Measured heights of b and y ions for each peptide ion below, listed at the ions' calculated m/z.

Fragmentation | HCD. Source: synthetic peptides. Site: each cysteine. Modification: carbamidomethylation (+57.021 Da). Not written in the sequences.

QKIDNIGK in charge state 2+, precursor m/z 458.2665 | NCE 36
769.420,0.218 = b7
712.399,0.311 = b6
599.315,1.000 = b5
385.214,0.121 = b7²⁺
370.245,0.046 = b3
317.218,0.133 = y3
257.161,0.055 = b2
216.134,0.043 = y4²⁺
204.134,0.702 = y2
147.113,0.814 = y1

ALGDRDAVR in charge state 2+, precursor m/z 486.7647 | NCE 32
798.410,0.534 = b8
788.401,0.024 = y7
699.342,0.268 = b7
628.305,0.496 = b6
513.278,0.054 = b5
460.251,0.189 = y4
451.246,0.110 = y8²⁺
394.704,0.088 = y7²⁺
345.224,0.559 = y3
308.680,0.844 = y5²⁺
274.187,0.047 = y2
242.150,0.024 = b3
185.128,0.246 = b2
175.119,1.000 = y1

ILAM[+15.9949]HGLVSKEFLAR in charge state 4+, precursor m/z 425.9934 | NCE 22
851.481,0.006 = b8
850.478,0.007 = y7
763.446,0.006 = y6
752.412,0.004 = b7
737.895,0.013 = y13²⁺
702.377,0.022 = y12²⁺
671.863,0.002 = b12²⁺
639.328,0.007 = b6
635.351,0.051 = y5
628.859,0.130 = y11²⁺
560.330,0.058 = y10²⁺
531.819,0.010 = y9²⁺
529.961,0.824 = y14³⁺
506.309,0.043 = y4
492.266,1.000 = y13³⁺
475.277,0.031 = y8²⁺
468.587,0.056 = y12³⁺
426.244,0.325 = b8²⁺
425.743,0.112 = y7²⁺
419.575,0.043 = y11³⁺
399.222,0.005 = b11³⁺
382.227,0.015 = y6²⁺
376.710,0.002 = b7²⁺
359.240,0.019 = y3
320.168,0.004 = b6²⁺
318.179,0.006 = y5²⁺
291.657,0.003 = b5²⁺
246.156,0.016 = y2
227.175,0.077 = b2
175.119,0.009 = y1

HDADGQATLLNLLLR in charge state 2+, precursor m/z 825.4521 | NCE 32
1512.838,0.229 = y14
1475.785,0.034 = b14
1397.811,0.556 = y13
1326.774,0.384 = y12
1249.617,0.051 = b12
1211.747,0.491 = y11
1154.726,0.092 = y10
1026.667,0.206 = y9
1022.490,0.022 = b10
955.630,0.194 = y8
909.406,0.032 = b9
854.582,0.093 = y7
796.322,0.026 = b8
741.498,0.105 = y6
695.274,0.070 = b7
628.414,0.068 = y5
625.312,0.029 = b12²⁺
624.237,0.111 = b6
514.371,0.036 = y4
496.179,0.063 = b5
439.157,0.388 = b4
401.287,0.042 = y3
324.130,0.202 = b3
288.203,0.049 = y2
253.093,1.000 = b2
175.119,0.177 = y1

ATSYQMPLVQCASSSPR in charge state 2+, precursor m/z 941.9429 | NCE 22
1524.682,0.015 = b14
1460.698,0.077 = y13
1437.650,0.021 = b13
1350.618,0.018 = b12
1332.640,0.243 = y12
1201.599,1.000 = y11
1119.550,0.036 = b10
1104.547,0.031 = y10
991.492,0.183 = b9
991.463,0.183 = y9
906.424,0.021 = y16²⁺
892.394,0.265 = y8
855.901,0.057 = y15²⁺
812.385,0.051 = y14²⁺
764.336,0.090 = y7
730.853,0.048 = y13²⁺
682.286,0.330 = b6
666.824,0.051 = y12²⁺
604.305,0.041 = y6
601.303,0.048 = y11²⁺
551.246,0.129 = b5
533.268,0.060 = y5
446.236,0.034 = y4
423.187,0.026 = b4
359.204,0.055 = y3
272.172,0.081 = y2
175.119,0.021 = y1

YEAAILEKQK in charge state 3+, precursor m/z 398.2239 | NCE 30
900.551,0.015 = y8
829.514,0.167 = y7
758.477,0.326 = y6
645.393,1.000 = y5
548.271,0.012 = b5
532.309,0.543 = y4
515.301,0.144 = y9²⁺
450.779,0.239 = y8²⁺
435.187,0.135 = b4
415.261,0.219 = y7²⁺
403.266,0.286 = y3
379.742,0.312 = y6²⁺
364.150,0.182 = b3
323.200,0.150 = y5²⁺
293.113,0.228 = b2
275.171,0.198 = y2
147.113,0.128 = y1

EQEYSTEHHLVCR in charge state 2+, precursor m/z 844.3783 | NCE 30
1138.542,0.859 = y9
821.420,1.000 = y6
715.828,0.365 = y11²⁺
684.361,0.902 = y5
651.306,0.418 = y10²⁺
547.302,0.697 = y4
434.218,0.304 = y3
335.150,0.264 = y2
258.108,0.205 = b2

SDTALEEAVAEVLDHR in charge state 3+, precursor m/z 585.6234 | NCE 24
1267.628,0.006 = y11
1138.585,0.021 = y10
1009.543,0.029 = y9
938.505,0.049 = y8
916.426,0.006 = b9
839.437,0.169 = y7
834.415,0.091 = y15²⁺
817.357,0.012 = b8
776.902,0.916 = y14²⁺
768.400,0.107 = y6
726.378,0.626 = y13²⁺
690.859,1.000 = y12²⁺
639.357,0.061 = y5
634.318,0.594 = y11²⁺
617.278,0.007 = b6
569.796,0.144 = y10²⁺
540.289,0.088 = y4
505.275,0.062 = y9²⁺
488.235,0.049 = b5
469.756,0.022 = y8²⁺
427.205,0.057 = y3
420.222,0.034 = y7²⁺
384.704,0.006 = y6²⁺
375.151,0.100 = b4
320.182,0.014 = y5²⁺
312.178,0.072 = y2
304.114,0.153 = b3
203.066,0.334 = b2
175.119,0.022 = y1
156.593,0.008 = y2²⁺

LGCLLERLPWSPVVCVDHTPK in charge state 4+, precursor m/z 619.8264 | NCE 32
1424.699,0.029 = y12
1325.703,0.028 = b11
1238.620,0.093 = y11
1153.593,0.023 = y19²⁺
1151.588,0.306 = y10
1073.578,0.076 = y18²⁺
1054.535,0.121 = y9
1017.035,0.136 = y17²⁺
960.493,0.063 = y16²⁺
955.467,0.463 = y8
895.972,0.044 = y15²⁺
856.398,0.519 = y7
842.455,0.193 = b7
817.922,0.032 = y14²⁺
788.405,0.728 = y20³⁺
769.398,0.445 = y19³⁺
761.380,0.313 = y13²⁺
716.054,0.442 = y18³⁺
712.853,0.097 = y12²⁺
711.882,0.056 = b12²⁺
696.367,0.191 = y6
686.354,0.017 = b6
678.359,0.670 = y17³⁺
663.355,0.161 = b11²⁺
640.665,0.288 = y16³⁺
619.814,0.606 = y11²⁺
597.651,0.073 = y15³⁺
597.299,0.166 = y5
576.298,1.000 = y10²⁺
557.312,0.036 = b5
527.771,0.040 = y9²⁺
526.800,0.047 = b9²⁺
507.922,0.159 = y13³⁺
482.272,0.158 = y4
478.237,0.286 = y8²⁺
444.228,0.088 = b4
428.703,0.193 = y7²⁺
421.731,0.158 = b7²⁺
413.545,0.029 = y11³⁺
384.534,0.062 = y10³⁺
348.687,0.023 = y6²⁺
345.213,0.101 = y3
331.143,0.545 = b3
244.166,0.246 = y2
241.640,0.031 = y4²⁺
171.113,0.218 = b2
147.113,0.051 = y1

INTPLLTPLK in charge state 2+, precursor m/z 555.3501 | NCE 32
996.609,0.172 = y9
882.566,0.342 = y8
781.518,1.000 = y7
684.465,0.174 = y6
652.403,0.003 = b6
571.381,0.193 = y5
539.319,0.011 = b5
458.297,0.301 = y4
441.787,0.111 = y8²⁺
426.235,0.007 = b4
391.263,0.389 = y7²⁺
357.250,0.666 = y3
342.736,0.005 = y6²⁺
329.182,0.267 = b3
260.197,0.040 = y2
228.134,0.918 = b2
147.113,0.163 = y1

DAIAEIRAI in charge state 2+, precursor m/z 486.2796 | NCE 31
785.488,0.120 = y7
672.404,1.000 = y6
601.367,0.327 = y5
472.324,0.301 = y4
393.248,0.019 = y7²⁺
371.193,0.017 = b4
359.240,0.040 = y3
300.155,0.122 = b3
203.139,0.017 = y2
187.071,0.156 = b2
132.102,0.070 = y1

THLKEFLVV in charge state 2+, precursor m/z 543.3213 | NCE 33
968.556,0.171 = b8
869.488,0.933 = b7
847.529,0.100 = y7
756.404,0.446 = b6
734.445,0.065 = y6
609.336,0.227 = b5
492.797,0.048 = y8²⁺
484.782,0.104 = b8²⁺
480.293,0.096 = b4
435.248,0.357 = b7²⁺
378.706,0.145 = b6²⁺
352.198,0.468 = b3
305.171,0.016 = b5²⁺
239.114,1.000 = b2
217.155,0.489 = y2
118.086,0.229 = y1

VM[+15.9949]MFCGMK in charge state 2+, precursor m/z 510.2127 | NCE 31
920.350,0.279 = y7
773.314,1.000 = y6
642.274,0.271 = y5
495.205,0.188 = y4
460.678,0.124 = y7²⁺
378.152,0.031 = b3
335.175,0.089 = y3
278.153,0.025 = y2
247.111,0.284 = b2
147.113,0.099 = y1

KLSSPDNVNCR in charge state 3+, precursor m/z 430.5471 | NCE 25
841.441,0.016 = b8
777.331,0.023 = y6
742.373,0.385 = b7
662.304,0.144 = y5
628.330,0.237 = b6
548.261,0.171 = y4
513.303,0.014 = b5
481.211,0.006 = y8²⁺
449.193,1.000 = y3
437.695,0.022 = y7²⁺
421.224,0.021 = b8²⁺
416.250,0.245 = b4
371.690,0.031 = b7²⁺
335.150,0.182 = y2
331.656,0.010 = y5²⁺
329.218,0.046 = b3
314.669,0.022 = b6²⁺
274.634,0.042 = y4²⁺
257.155,0.018 = b5²⁺
242.186,0.037 = b2
225.100,0.021 = y3²⁺
175.119,0.041 = y1
168.078,0.006 = y2²⁺